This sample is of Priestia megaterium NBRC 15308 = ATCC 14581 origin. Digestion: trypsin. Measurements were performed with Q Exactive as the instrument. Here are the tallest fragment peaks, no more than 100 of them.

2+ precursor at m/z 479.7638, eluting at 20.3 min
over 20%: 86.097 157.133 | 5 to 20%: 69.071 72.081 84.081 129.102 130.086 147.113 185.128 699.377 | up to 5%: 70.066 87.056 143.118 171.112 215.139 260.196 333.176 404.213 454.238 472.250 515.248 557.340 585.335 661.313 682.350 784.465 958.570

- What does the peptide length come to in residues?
  It contains 9 residues.

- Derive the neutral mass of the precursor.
  By the relation M = (m/z − 1.00728) × 2, M is 957.513 Da.

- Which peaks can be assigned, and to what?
  147.113: y1 +K
333.176: y3 +GE
404.213: y4 +A
661.313: y6 +EQ
185.128: b2 +IA
129.102: y1-H2O
130.086: y1-NH3
515.248: y5-NH3
157.133: a2
84.081: imm(K-NH3)
86.097: imm(L/I)

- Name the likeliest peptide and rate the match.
  IAIEQAGEK (confidence 0.99)